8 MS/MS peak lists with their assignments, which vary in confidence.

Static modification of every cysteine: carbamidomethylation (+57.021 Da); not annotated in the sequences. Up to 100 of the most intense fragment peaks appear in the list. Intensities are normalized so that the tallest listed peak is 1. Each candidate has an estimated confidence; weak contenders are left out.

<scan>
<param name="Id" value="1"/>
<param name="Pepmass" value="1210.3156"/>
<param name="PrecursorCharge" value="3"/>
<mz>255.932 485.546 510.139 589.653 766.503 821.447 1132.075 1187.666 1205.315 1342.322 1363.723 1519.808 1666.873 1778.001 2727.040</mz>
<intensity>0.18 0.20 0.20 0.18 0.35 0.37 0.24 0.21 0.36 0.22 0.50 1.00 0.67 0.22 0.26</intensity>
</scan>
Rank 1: SLPALKRPTISPLSEEGWFGVNTVIDKEEFIR
Match probability: 0.60
Close rivals: none of these (prob. 0.40)
Fragment assignments: 821.447 y6+, 1363.723 y11+, 1519.808 y13+, 1666.873 y14+, 766.503 b7+

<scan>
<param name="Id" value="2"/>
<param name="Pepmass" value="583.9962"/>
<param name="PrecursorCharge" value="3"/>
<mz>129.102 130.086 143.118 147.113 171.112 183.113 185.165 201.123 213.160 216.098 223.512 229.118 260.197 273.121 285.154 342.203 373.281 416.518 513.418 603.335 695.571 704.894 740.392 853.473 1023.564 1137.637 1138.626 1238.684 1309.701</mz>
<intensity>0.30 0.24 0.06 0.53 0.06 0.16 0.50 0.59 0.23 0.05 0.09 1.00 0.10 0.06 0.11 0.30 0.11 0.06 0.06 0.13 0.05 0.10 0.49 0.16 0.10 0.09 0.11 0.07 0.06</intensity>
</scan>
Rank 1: LDIVATNGLIHDDILK
Match probability: 0.99
Fragment assignments: 147.113 y1+, 260.197 y2+, 373.281 y3+, 603.335 y5+, 740.392 y6+, 853.473 y7+, 1137.637 y10+, 1238.684 y11+, 1309.701 y12+, 704.894 y13++, 229.118 b2+, 342.203 b3+, 129.102 y1-H2O+, 130.086 y1-NH3+, 201.123 a2+, 143.118 internal VA-CO, 171.112 internal VA, 185.165 internal IV-CO, 213.160 internal IV, 216.098 internal TN, 273.121 internal TNG, 285.154 internal NGL

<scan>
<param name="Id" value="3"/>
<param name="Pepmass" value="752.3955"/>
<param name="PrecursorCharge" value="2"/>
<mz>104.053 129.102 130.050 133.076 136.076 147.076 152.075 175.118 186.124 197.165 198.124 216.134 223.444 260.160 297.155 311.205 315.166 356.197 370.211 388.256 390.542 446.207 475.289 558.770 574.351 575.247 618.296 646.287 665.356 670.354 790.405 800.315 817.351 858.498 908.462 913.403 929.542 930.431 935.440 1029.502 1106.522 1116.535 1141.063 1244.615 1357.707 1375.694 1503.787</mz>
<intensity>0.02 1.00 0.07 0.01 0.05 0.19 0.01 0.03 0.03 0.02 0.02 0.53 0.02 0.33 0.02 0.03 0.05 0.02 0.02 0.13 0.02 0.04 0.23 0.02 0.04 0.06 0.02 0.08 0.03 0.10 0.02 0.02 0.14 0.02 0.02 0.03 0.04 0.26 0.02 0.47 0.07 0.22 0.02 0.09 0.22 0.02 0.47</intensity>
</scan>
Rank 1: KGEMEAGNLVSKLQ
Match probability: 0.99
Fragment assignments: 147.076 y1+, 260.160 y2+, 388.256 y3+, 475.289 y4+, 574.351 y5+, 858.498 y8+, 929.542 y9+, 1375.694 y13+, 186.124 b2+, 315.166 b3+, 446.207 b4+, 575.247 b5+, 646.287 b6+, 817.351 b8+, 930.431 b9+, 1029.502 b10+, 1116.535 b11+, 558.770 b11++, 1244.615 b12+, 1357.707 b13+, 130.050 y1-NH3+, 297.155 b3-H2O+, 800.315 b8-NH3+, 913.403 b9-NH3+, 670.354 b13-H2O++, 1503.787 precursor+, 198.124 internal SK-H2O, 216.134 internal SK, 104.053 immonium M

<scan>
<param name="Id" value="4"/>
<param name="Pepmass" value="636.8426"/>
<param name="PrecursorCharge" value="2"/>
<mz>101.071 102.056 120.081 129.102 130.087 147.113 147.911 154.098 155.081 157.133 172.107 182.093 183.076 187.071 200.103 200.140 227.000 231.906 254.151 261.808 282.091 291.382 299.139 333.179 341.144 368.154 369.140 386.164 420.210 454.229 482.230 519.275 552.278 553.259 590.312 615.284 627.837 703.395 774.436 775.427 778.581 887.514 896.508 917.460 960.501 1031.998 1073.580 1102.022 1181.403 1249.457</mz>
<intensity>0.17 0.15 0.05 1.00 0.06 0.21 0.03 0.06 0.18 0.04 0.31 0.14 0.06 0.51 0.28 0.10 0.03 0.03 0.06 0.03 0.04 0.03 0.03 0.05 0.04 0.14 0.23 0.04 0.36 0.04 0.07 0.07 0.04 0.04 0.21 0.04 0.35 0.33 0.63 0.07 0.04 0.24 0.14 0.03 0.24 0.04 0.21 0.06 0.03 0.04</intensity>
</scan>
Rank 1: QAGEIALAVSGEK
Match probability: 0.99
Fragment assignments: 147.113 y1+, 333.179 y3+, 420.210 y4+, 519.275 y5+, 590.312 y6+, 703.395 y7+, 774.436 y8+, 887.514 y9+, 1073.580 y11+, 200.103 b2+, 386.164 b4+, 129.102 y1-H2O+, 130.087 y1-NH3+, 182.093 b2-H2O+, 183.076 b2-NH3+, 368.154 b4-H2O+, 369.140 b4-NH3+, 482.230 b5-NH3+, 552.278 b6-H2O+, 553.259 b6-NH3+, 101.071 a1+, 172.107 a2+, 627.837 precursor-H2O++, 187.071 internal GE, 102.056 immonium E

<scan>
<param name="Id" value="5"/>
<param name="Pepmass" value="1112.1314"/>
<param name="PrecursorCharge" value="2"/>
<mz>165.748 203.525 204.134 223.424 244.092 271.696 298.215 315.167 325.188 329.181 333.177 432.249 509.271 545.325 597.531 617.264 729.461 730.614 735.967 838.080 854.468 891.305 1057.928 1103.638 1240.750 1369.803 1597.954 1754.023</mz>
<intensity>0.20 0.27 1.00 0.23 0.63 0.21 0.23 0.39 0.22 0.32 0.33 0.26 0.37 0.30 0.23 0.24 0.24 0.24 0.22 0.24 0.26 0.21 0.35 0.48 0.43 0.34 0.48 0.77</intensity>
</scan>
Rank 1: EGGLLGVEVEGNKIVLALVEGK
Match probability: 0.90
Fragment assignments: 204.134 y2+, 333.177 y3+, 432.249 y4+, 545.325 y5+, 729.461 y7+, 1240.750 y12+, 1369.803 y13+, 1754.023 y17+, 244.092 b3+, 854.468 b9+, 315.167 y3-H2O+, 509.271 b6-H2O+, 1103.638 precursor-NH3++, 298.215 internal LAL

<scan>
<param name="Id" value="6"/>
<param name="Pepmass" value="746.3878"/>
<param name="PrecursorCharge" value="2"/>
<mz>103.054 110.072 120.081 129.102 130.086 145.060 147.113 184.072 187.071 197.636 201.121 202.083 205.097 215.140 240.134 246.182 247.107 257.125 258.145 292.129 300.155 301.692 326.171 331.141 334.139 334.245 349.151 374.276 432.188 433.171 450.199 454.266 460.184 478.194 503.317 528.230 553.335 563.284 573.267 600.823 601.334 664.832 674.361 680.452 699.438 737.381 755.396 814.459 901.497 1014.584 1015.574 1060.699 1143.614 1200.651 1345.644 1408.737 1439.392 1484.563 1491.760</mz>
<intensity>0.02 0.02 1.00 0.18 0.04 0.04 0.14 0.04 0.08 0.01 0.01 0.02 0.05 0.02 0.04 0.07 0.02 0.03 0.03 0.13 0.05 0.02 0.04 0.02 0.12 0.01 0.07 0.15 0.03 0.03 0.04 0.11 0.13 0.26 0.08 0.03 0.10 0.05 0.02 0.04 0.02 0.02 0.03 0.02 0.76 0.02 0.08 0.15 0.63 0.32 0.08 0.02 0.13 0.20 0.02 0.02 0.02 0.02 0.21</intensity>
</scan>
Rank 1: SGFGEISDPVEKVK
Match probability: 0.99
Fragment assignments: 147.113 y1+, 246.182 y2+, 374.276 y3+, 503.317 y4+, 699.438 y6+, 814.459 y7+, 901.497 y8+, 1014.584 y9+, 1143.614 y10+, 1200.651 y11+, 600.823 y11++, 674.361 y12++, 145.060 b2+, 292.129 b3+, 349.151 b4+, 478.194 b5+, 1345.644 b13+, 129.102 y1-H2O+, 130.086 y1-NH3+, 331.141 b4-H2O+, 460.184 b5-H2O+, 573.267 b6-H2O+, 664.832 b13-NH3++, 450.199 a5+, 737.381 precursor-H2O++, 1491.760 precursor+, 187.071 internal GE, 201.121 internal IS, 205.097 internal GF, 240.134 internal EK-H2O, 258.145 internal EK, 300.155 internal GEI, 326.171 internal PVE, 334.139 internal FGE, 454.266 internal PVEK, 553.335 internal PVEKV, 120.081 immonium F

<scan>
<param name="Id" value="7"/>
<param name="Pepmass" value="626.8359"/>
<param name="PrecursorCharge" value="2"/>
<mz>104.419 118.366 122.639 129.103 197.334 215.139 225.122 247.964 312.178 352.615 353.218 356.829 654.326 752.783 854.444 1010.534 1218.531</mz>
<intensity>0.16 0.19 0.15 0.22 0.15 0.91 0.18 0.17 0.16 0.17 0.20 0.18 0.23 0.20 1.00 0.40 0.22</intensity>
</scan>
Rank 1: ELGVTVQDVHR
Match probability: 0.90
Fragment assignments: 312.178 y2+, 654.326 y5+, 854.444 y7+, 1010.534 y9+, 225.122 b2-H2O+, 215.139 a2+

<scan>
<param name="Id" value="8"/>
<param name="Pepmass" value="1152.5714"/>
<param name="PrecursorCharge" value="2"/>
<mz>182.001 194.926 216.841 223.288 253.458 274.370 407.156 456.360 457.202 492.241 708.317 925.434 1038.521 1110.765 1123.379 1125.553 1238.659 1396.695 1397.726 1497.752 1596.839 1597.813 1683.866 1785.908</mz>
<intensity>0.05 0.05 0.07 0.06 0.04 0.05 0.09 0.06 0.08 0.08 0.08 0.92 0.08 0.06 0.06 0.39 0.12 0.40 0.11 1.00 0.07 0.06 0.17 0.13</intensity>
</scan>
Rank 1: GFSDITSVTGTLSLPSGFTSSSR
Match probability: 0.90
Fragment assignments: 925.434 y9+, 1038.521 y10+, 1125.553 y11+, 1238.659 y12+, 1396.695 y14+, 1497.752 y15+, 1596.839 y16+, 1683.866 y17+, 407.156 b4+, 708.317 b7+

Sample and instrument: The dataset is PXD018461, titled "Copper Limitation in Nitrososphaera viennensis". Sample organism: Nitrososphaera viennensis EN76. Cleavage enzyme: trypsin. Spectra were acquired on Q Exactive Plus. Peaks come from MaxQuant's processed lists, in which most multiply charged fragments are given as 1+.